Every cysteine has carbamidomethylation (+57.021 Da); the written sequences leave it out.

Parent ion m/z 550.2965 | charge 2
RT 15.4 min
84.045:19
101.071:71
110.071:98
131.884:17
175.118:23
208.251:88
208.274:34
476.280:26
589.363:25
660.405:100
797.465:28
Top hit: SSQHALTVTR
Estimated confidence: confident, 99%
Other possibilities: none
Mods: none
Chemical formula: C45H78N16O16
Mass error: +0.3 ppm
Matched intensity: 74%
Bonds covered: 5 of 9
Source protein: SLPTX11 (A0A646QI28)
Neutral mass: 1098.578 Da
Order not shown by the fragments: S1-Q3, T7-T9
Explained peaks:
84.045:19 = Imm-Q-NH3
101.071:71 = Imm-Q
110.071:98 = Imm-H
131.884:17 = ?
175.118:23 = y1
208.251:88 = ?
208.274:34 = ?
476.280:26 = y4
589.363:25 = y5
660.405:100 = y6
797.465:28 = y7

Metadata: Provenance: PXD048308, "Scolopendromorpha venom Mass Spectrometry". Whole venoms from individual scolopendromorph centipedes were digested with trypsin and analysed by LC-MS/MS to characterise venom protein composition. Each individual venom sample was injected in technical triplicate, with spiked E. coli protein standards for label-free quantification. About 5 ug whole venom digested with an all-in-one trypsin kit, spiked with digested E. coli standard proteins; nanoLC C18 60 min gradient, Q Exactive HF data-dependent top-20 HCD, positive mode. Sample conditions: organism: Hemiscolopendra marginata; material: whole venom; extract: tryptic digest with spiked E. coli protein standards. Digestion was done with trypsin. Spectra from Q Exactive HF.